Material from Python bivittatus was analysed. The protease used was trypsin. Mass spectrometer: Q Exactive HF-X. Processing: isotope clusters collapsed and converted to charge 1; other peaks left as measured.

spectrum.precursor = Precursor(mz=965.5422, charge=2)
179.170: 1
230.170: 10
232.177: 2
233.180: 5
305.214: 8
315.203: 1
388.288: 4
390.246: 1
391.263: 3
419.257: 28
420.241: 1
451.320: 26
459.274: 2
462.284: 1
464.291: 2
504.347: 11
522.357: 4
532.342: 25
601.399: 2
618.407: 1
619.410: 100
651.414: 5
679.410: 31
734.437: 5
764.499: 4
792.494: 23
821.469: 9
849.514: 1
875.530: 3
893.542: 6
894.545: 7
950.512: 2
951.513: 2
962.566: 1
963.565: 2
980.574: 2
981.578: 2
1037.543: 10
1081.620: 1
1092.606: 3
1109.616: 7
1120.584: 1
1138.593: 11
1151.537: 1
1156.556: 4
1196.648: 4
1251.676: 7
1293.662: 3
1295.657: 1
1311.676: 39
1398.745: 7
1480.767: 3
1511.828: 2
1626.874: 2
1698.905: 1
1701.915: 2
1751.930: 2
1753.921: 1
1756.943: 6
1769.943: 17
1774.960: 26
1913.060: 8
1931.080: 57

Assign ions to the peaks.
[(451.320, "y1 +K(tmtpro)"), (522.357, "y2 +A"), (619.410, "y3 +P"), (734.437, "y4 +D"), (821.469, "y5 +S"), (950.512, "y6 +E"), (1037.543, "y7 +S"), (1138.593, "y8 +T"), (1251.676, "y9 +L"), (1398.745, "y10 +F"), (1511.828, "y11 +I"), (419.257, "b1 +(tmtpro)-N"), (532.342, "b2 +I"), (679.410, "b3 +F"), (792.494, "b4 +L"), (893.542, "b5 +T"), (980.574, "b6 +S"), (1109.616, "b7 +E"), (1196.648, "b8 +S"), (1311.676, "b9 +D"), (601.399, "y3-H2O"), (1120.584, "y8-H2O"), (875.530, "b5-H2O"), (962.566, "b6-H2O"), (1293.662, "b9-H2O"), (391.263, "a1"), (504.347, "a2"), (651.414, "a3"), (764.499, "a4"), (1081.620, "a7"), (305.214, "whole tag"), (894.545, "b5 iso1"), (951.513, "y6 iso1"), (981.578, "b6 iso1")]

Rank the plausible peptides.
(tmtpro)-NIFLTSESDPAK(tmtpro) 99%

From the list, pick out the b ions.
b1, b2, b3, b4, b5, b6, b7, b8 and b9.

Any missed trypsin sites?
Count: 0.

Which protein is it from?
Small ribosomal subunit protein mS29 (DAP3, A0A9F2WIA2), residues 44 to 55.

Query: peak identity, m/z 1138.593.
m/z 1138.593 is due to y8, that is, the last 8 residues (TSESDPAK), charge 1+.